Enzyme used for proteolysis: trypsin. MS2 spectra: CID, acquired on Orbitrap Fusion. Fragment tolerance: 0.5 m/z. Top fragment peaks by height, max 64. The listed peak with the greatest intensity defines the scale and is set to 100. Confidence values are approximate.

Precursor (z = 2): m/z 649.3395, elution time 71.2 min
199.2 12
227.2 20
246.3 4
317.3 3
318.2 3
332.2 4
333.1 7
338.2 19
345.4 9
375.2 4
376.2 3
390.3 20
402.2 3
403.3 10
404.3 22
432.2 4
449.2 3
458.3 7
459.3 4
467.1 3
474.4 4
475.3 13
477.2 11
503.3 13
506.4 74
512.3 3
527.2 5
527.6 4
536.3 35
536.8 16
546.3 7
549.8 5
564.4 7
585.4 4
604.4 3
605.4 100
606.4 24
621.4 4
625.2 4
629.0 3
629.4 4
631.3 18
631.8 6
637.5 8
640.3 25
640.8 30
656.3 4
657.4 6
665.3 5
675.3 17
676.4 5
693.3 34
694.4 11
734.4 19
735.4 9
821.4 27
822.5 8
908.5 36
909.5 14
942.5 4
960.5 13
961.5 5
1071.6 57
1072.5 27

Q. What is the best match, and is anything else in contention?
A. LLYSSEPGIYR, 0.99

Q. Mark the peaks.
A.
a2	199.2
b2	227.2
y2	338.2
b3	390.3
b4	477.2
y9^2	536.3
b5-18	546.3
b5	564.4
y5	605.4
y5 M+1	606.4
parent-18^2	640.3
b6-18	675.3
b6-18 M+1	676.4
b6	693.3
b6 M+1	694.4
y6	734.4
y6 M+1	735.4
y7	821.4
y7 M+1	822.5
y8	908.5
y8 M+1	909.5
b9-18	942.5
b9	960.5
b9 M+1	961.5
y9	1071.6
y9 M+1	1072.5

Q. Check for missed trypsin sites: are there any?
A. No site was missed.

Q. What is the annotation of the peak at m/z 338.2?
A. The ion y2 accounts for m/z 338.2: the last 2 residues (YR), charge 1+.

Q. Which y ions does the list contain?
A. y2, y5, y6, y7, y8 and y9.